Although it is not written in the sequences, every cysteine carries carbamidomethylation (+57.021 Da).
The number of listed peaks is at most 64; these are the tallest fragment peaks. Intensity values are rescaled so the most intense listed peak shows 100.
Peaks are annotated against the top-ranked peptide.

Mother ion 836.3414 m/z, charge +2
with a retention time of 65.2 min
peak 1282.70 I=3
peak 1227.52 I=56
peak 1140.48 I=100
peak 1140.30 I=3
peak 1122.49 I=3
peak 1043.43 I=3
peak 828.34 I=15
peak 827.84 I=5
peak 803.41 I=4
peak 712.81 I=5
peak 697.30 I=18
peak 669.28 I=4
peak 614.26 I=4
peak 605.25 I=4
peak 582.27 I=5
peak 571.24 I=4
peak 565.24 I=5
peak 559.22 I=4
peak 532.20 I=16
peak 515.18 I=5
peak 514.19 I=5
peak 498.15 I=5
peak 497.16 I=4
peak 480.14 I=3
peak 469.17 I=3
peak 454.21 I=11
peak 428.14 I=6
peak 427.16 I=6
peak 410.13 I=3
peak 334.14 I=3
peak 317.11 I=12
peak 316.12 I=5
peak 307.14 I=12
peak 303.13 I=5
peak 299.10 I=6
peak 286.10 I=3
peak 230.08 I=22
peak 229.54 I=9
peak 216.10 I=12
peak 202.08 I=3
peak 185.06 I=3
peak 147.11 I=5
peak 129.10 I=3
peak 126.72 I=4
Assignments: 129.10 = y1-H2O; 147.11 = y1; 202.08 = a2; 216.10 = internal SQ; 230.08 = b2; 299.10 = b3-H2O; 303.13 = internal SQS; 307.14 = y2; 317.11 = b3; 427.16 = b4-H2O; 428.14 = b4-NH3; 454.21 = y3; 514.19 = b5-H2O; 515.18 = b5-NH3; 532.20 = b5; 559.22 = internal PSQMD; 582.27 = y4; 605.25 = y10-H2O^2; 614.26 = y10^2; 697.30 = y5; 828.34 = y6; 1043.43 = y8; 1140.48 = y9; 1227.52 = y10
Suggested sequence: DNSQSPSQMDQFCK (prob. 99%)
Modifications: only the fixed ones | Matched intensity: 81% | Bond coverage: 11 of 13 | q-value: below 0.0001 | Residues whose order the peaks leave open: D1-N2, S7-Q8

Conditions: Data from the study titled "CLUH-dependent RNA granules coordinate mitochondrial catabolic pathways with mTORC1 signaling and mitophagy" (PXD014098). The sample was sourced from Mus musculus. The study asks how the mRNA-binding protein CLUH organises mitochondrial metabolism in liver cells in response to nutrients. Label-free proteomics compared primary hepatocytes from liver-specific Cluh knockout mice and wild-type littermates, under basal glucose-rich medium and after 2 h of HBSS starvation. Experimental condition: material: primary hepatocytes; genotype: liver-specific Cluh knockout. Digested with trypsin. These are HCD spectra acquired on Q Exactive.